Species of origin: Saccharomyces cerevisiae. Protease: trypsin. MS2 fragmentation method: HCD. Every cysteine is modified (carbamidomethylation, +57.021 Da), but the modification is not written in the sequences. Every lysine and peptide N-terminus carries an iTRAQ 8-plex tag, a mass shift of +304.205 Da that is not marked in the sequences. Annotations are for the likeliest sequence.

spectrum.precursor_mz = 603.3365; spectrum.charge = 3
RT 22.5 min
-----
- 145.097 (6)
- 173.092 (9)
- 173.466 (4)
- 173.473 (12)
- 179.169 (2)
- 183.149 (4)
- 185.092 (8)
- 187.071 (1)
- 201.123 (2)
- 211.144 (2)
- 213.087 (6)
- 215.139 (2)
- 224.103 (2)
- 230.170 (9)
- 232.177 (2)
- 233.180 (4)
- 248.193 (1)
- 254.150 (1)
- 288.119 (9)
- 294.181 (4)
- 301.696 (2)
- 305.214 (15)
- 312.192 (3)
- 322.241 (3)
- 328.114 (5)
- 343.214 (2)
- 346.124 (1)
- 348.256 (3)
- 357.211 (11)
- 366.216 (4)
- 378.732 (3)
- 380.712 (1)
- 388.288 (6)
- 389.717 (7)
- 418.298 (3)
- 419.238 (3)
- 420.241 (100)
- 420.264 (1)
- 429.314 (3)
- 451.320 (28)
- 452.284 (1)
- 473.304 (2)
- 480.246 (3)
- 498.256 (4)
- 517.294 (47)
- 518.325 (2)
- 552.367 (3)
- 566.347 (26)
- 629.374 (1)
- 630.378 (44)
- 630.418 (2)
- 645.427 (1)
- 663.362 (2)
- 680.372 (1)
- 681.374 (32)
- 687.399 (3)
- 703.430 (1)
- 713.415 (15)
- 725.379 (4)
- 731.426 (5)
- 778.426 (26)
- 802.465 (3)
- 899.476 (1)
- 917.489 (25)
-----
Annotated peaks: [(145.097, "internal-TA-CO"), (173.092, "internal-TA"), (183.149, "internal-PL-CO"), (185.092, "internal-PD-CO"), (187.071, "internal-AD"), (211.144, "internal-PL"), (213.087, "internal-PD"), (215.139, "internal-LT"), (288.119, "internal-TAD"), (294.181, "internal-PLT-H2O"), (305.214, "tag ion"), (312.192, "internal-PLT"), (328.114, "internal-PDD"), (380.712, "y4-H2O 2+"), (389.717, "y4 2+"), (420.241, "b1"), (451.320, "y1"), (498.256, "internal-PLTAD"), (517.294, "b2"), (566.347, "y2"), (630.378, "b3"), (663.362, "y3-H2O"), (681.374, "y3"), (703.430, "a4"), (713.415, "b4-H2O"), (731.426, "b4"), (778.426, "y4"), (802.465, "b5"), (899.476, "b6-H2O"), (917.489, "b6")]
Peptide matches:
  DPLTADLPDDK (almost certain, 99%)
Modifications: only the fixed ones
Backbone bonds with an ion: 10 of 10
Source protein: Phenylalanine--tRNA ligase alpha subunit (FRS2, P15625)
Position in protein: 284-294
Protein's organism: Saccharomyces cerevisiae
Measured neutral mass: 1806.988 Da
Order taken from the database: none